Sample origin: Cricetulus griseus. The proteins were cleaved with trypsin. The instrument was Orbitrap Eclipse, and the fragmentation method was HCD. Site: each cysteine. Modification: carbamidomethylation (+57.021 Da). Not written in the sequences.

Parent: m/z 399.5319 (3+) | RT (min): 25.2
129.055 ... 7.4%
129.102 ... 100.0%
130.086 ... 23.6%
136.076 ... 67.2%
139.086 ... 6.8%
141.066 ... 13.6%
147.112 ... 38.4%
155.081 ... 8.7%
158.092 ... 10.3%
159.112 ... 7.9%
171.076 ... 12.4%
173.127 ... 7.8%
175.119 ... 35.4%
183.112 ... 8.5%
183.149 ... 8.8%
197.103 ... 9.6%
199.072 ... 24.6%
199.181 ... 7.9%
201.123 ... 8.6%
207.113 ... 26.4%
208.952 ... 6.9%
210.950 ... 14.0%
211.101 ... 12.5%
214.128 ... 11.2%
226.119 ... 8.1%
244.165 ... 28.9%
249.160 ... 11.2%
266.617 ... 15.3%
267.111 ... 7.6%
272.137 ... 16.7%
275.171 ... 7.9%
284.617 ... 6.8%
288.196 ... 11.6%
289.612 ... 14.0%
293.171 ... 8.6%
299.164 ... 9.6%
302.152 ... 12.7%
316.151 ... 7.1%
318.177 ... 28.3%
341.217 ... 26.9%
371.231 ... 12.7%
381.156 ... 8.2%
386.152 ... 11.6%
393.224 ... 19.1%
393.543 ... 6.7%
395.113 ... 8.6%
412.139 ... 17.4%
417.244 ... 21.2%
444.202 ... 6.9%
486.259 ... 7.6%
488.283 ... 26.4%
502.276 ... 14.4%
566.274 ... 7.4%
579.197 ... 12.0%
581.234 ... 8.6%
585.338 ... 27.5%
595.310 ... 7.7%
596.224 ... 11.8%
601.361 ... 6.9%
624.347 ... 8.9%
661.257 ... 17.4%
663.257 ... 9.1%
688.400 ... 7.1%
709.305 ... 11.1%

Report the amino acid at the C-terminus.
Lysine [K].

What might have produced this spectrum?
CNHPSLAVGNK - secure, 99%

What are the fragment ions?
y1-H2O 129.102
y1-NH3 130.086
y1 147.112
b5-H2O 2+ 289.612
y3 318.177
LAVG internal 341.217
SLAV internal 371.231
y8 2+ 393.224
b3-NH3 395.113
b3 412.139
y4 417.244
y5 488.283
b5-NH3 579.197
b5 596.224
y6 601.361
y7 688.400
b6 709.305

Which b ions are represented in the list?
b3, b5 and b6.

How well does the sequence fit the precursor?
-2.4 ppm, based on a calculated m/z of 399.5329.

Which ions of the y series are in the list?
y1, y3, y4, y5, y6, y7 and y8.